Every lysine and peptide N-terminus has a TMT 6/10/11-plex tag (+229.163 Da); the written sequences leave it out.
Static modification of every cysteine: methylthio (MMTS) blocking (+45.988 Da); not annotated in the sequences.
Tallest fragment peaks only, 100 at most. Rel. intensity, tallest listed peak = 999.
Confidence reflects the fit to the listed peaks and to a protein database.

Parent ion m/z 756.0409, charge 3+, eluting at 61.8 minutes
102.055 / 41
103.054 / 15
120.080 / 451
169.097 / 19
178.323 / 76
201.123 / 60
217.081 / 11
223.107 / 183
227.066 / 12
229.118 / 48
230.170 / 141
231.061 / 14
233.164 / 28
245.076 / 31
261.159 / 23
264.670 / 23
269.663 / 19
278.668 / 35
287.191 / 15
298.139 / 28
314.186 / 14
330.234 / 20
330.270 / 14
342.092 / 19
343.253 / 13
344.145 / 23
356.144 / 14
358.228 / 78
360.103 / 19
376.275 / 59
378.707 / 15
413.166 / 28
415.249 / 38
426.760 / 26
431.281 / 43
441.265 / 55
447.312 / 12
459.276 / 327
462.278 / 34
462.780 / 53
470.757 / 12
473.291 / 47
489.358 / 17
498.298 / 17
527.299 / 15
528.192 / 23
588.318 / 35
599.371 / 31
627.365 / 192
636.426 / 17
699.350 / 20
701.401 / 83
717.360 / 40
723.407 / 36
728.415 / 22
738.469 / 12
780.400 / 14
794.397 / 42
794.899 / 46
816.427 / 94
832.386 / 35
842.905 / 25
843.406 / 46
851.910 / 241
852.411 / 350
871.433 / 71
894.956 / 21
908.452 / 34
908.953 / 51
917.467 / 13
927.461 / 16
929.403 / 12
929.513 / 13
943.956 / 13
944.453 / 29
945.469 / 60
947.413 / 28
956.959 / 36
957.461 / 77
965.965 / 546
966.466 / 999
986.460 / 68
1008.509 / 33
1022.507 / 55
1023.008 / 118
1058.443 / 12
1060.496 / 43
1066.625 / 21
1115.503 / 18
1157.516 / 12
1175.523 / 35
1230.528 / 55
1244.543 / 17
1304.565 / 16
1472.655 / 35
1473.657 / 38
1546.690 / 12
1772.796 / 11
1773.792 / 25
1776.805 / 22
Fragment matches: y2 +FG 223.107, b1 +G 287.191, b2 +A 358.228, b3 +T 459.276, b5 +PA 627.365, b7 +ED 871.433, b8 +D 986.460, b9 +E 1115.503, b10 +D 1230.528, b11(2+) +K 794.397, b12(2+) +D 851.910, b13(2+) +I 908.452, b14(2+) +D 965.965, b15(2+) +L 1022.507, b3-H2O 441.265, b12-H2O(2+) 842.905, b14-H2O(2+) 956.959, b14-NH3(2+) 957.461, a2 330.234, a3 431.281, a5 599.371, int PA 169.097, int DI-CO 201.123, int ED-CO 217.081, int ED-H2O 227.066, int DI 229.118, int DD 231.061, int LF-CO 233.164, int ED 245.076, int LF 261.159, int PAE 298.139, int EDD-H2O 342.092, int DID 344.145, int EDD 360.103, int PAED 413.166, int DK 473.291, int PAEDD 528.192, int DKD 588.318, int DKDI 701.401, int DEDK 717.360, immonium E 102.055, immonium F 120.080, tag ion 230.170, b11(2+) 13C 794.899, b12-H2O(2+) 13C 843.406, b12(2+) 13C 852.411, b13(2+) 13C 908.953, b14(2+) 13C 966.466, b15(2+) 13C 1023.008
Leading candidate: GATPAEDDEDKDIDLFG, 99%
Modified residues: only the fixed ones; Calculated monoisotopic mass: 2265.1054 Da; Precursor error: -2.0 ppm; Backbone bonds with an ion: 13 of 16; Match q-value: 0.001; From protein: Elongation factor 1-delta (Eef1d, P57776)

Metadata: The sample is from Mus musculus. Sample details: strain: C57BL/6J; material: quadriceps muscle; extract: TiO2 phosphopeptide enrichment (acetyl-lysine flow-through); sex: female; mixed groups: young, aged, aged + Corylin, pooled reference. enzyme=trypsin. The mass spectrometer was Orbitrap Fusion Lumos.